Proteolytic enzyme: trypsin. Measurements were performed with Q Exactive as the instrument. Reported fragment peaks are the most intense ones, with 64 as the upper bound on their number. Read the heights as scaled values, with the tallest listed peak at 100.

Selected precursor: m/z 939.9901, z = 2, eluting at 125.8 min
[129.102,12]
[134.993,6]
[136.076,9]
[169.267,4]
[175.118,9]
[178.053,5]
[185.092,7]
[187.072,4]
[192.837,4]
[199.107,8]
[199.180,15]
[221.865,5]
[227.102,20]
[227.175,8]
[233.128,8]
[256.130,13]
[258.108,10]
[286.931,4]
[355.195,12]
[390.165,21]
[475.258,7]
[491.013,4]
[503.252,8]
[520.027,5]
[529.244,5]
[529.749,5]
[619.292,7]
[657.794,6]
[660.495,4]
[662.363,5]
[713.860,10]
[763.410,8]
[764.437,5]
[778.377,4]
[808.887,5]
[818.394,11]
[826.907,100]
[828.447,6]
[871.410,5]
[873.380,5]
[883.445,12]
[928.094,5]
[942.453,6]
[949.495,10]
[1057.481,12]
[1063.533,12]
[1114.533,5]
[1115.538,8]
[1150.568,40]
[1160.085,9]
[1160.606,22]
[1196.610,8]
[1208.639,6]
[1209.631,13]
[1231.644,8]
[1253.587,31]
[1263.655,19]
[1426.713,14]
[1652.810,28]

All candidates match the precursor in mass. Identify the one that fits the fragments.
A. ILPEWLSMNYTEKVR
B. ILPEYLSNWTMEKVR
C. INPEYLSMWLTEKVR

B, namely ILPEYLSNWTMEKVR. Counting the matched b and y ions gives 8 for A, 14 for B and 2 for C.

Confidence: almost certain, 99%
Peak annotations: {"136.076": "imm Y", "175.118": "y1", "199.107": "int(PE-CO)", "199.180": "a2", "227.102": "int(PE)", "227.175": "b2", "390.165": "int(PEY)", "503.252": "int(LPEY)", "662.363": "y5", "713.860": "y11^2", "763.410": "y6", "778.377": "y12^2", "818.394": "y13-NH3^2", "826.907": "y13^2", "883.445": "y14^2", "949.495": "y7", "1063.533": "y8", "1150.568": "y9", "1263.655": "y10", "1426.713": "y11", "1652.810": "y13"}